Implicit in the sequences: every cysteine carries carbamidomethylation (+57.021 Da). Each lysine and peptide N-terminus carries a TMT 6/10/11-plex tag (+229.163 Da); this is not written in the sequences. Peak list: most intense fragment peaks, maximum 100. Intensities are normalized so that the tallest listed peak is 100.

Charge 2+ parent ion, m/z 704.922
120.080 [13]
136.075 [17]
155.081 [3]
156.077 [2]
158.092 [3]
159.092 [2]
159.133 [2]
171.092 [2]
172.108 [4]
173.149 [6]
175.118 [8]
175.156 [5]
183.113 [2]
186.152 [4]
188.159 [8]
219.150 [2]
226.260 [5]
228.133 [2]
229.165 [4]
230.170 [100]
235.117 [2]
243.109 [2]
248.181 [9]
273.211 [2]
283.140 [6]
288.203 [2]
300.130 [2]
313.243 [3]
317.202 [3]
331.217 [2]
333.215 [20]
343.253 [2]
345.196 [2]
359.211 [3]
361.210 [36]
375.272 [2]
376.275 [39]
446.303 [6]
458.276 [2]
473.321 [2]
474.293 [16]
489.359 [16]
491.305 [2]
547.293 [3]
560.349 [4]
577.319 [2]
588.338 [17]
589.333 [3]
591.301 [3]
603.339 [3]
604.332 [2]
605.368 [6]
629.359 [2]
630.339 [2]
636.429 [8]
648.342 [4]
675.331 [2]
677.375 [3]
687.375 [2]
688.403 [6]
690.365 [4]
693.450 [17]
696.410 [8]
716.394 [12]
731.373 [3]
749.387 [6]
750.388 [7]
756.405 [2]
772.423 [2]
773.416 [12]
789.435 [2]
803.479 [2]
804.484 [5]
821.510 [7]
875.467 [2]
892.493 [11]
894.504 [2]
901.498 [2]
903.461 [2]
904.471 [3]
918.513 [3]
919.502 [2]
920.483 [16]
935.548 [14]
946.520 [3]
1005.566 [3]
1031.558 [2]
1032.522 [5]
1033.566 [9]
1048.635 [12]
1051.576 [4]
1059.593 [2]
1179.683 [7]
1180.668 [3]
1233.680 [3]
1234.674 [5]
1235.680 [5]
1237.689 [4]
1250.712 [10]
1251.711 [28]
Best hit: MLNQGFLK
Reliability: secure, 99%
Explained intensity: 60%
Backbone bonds with an ion: 7 of 7
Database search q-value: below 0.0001
Protein: F-box only protein 28 (FBXO28, Q9NVF7)
Residues: 101-108
Stretches of unproven order: none
Annotated peaks: 376.275 y(1); 489.359 y(2); 636.429 y(3); 693.450 y(4); 821.510 y(5); 935.548 y(6); 1048.635 y(7); 361.210 b(1); 474.293 b(2); 588.338 b(3); 716.394 b(4); 773.416 b(5); 920.483 b(6); 1033.566 b(7); 804.484 y(5)-NH3; 903.461 b(6)-NH3; 333.215 a(1); 446.303 a(2); 688.403 a(4); 892.493 a(6); 696.410 parent-NH3++; 228.133 int LN; 243.109 int NQ; 300.130 int NQG; 120.080 imm F; 230.170 intact tag; 904.471 b(6)-NH3 iso1

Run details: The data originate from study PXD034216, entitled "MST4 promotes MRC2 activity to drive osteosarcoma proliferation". The sample was sourced from Homo sapiens. Recorded for this sample: strain: SaOS-2; material: osteosarcoma cells; tmt mix: MST4 overexpression and empty vector control, three replicates each. Digestion: trypsin. Fragmentation was carried out by HCD, with Orbitrap Fusion as the instrument.